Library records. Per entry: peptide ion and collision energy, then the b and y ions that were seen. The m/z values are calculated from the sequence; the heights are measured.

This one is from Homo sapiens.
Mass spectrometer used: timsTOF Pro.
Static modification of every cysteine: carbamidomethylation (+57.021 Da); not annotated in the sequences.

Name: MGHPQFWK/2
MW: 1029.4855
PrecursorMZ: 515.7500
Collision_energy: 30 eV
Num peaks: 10
326.13 26 b(3)
333.19 64 y(2)
480.26 67 y(3)
551.24 60 b(5)
608.32 56 y(4)
698.31 21 b(6)
705.37 100 y(5)
842.43 60 y(6)
884.39 39 b(7)
899.45 14 y(7)

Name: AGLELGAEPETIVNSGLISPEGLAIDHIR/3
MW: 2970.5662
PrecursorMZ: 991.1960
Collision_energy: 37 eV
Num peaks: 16
371.19 72 b(4)
484.28 87 b(5)
540.29 82 y(4)
541.30 79 b(6)
604.33 100 y(11)^2
612.34 85 b(7)
653.37 37 y(5)
741.38 38 b(8)
1003.06 90 y(19)^2
1116.11 95 y(21)^2
1120.61 74 y(10)
1180.63 53 y(22)^2
1181.60 50 b(12)
1216.15 58 y(23)^2
1244.66 94 y(24)^2
1301.20 9 y(25)^2

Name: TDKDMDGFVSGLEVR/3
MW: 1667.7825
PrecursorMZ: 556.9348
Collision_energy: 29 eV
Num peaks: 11
403.23 34 y(3)
516.31 49 y(4)
573.34 85 y(5)
591.24 56 b(5)
660.37 82 y(6)
759.44 47 y(7)
763.29 67 b(7)
910.36 100 b(8)
1009.43 40 b(9)
1324.62 24 y(12)
1452.72 46 y(13)

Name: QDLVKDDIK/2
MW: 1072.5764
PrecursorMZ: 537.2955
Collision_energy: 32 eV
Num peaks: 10
260.20 80 y(2)
357.18 63 b(3)
456.25 100 b(4)
490.25 70 y(4)
618.35 64 y(5)
699.37 76 b(6)
717.41 56 y(6)
814.39 63 b(7)
830.50 72 y(7)
945.53 66 y(8)

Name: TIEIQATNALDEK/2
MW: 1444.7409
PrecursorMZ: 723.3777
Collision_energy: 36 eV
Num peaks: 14
276.16 52 y(2)
344.18 70 b(3)
391.18 68 y(3)
457.27 49 b(4)
504.27 49 y(4)
575.30 40 y(5)
585.32 100 b(5)
656.36 53 b(6)
689.35 45 y(6)
790.39 35 y(7)
861.43 31 y(8)
989.49 37 y(9)
1102.57 59 y(10)
1231.62 40 y(11)

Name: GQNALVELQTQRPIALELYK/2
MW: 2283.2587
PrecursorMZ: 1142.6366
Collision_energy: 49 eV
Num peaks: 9
300.13 100 b(3)
423.26 64 y(3)
484.25 71 b(5)
552.30 57 y(4)
665.39 32 y(5)
712.36 31 b(7)
946.56 73 y(8)
1331.77 60 y(11)
1459.83 64 y(12)